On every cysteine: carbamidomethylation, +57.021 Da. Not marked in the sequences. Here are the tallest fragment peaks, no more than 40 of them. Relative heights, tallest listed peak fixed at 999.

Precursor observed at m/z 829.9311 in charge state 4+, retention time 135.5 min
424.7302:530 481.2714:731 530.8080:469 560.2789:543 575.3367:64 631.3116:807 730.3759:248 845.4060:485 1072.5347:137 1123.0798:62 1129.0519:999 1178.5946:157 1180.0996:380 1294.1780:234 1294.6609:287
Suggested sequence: IRPAHICLVPETRQELTTEGGLDVAGQEAR - probable
Modified residues: only the fixed ones | Monoisotopic mass: 3315.6994 Da | Mass error: -1.2 ppm | Matched intensity: 95% | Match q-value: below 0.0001 | Source protein: Pyridoxine 5'-phosphate synthase (pdxJ, Q88MY2) | Location: 89-118 | Species: Pseudomonas putida | Measured neutral mass: 3315.695 Da
Assignments: b7++ (424.7302); b8++ (481.2714); b9++ (530.8080); y5+ (560.2789); b5+ (575.3367); y6+ (631.3116); y7+ (730.3759); y8+ (845.4060); y11+ (1072.5347); b19++ (1123.0798); y21++ (1129.0519); y22++ (1178.5946); b21++ (1180.0996); b23++ (1294.1780)

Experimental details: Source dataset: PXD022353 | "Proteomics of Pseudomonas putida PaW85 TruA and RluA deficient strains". The biological source of the sample is Pseudomonas putida KT2440. Sample details: strain: PaW85 (KT2440 isogenic); material: whole cells; genotype: wild type; medium: M9 glucose + casamino acids; time: mid-log phase. The protease here was trypsin. Measurements were performed with LTQ Orbitrap XL as the instrument.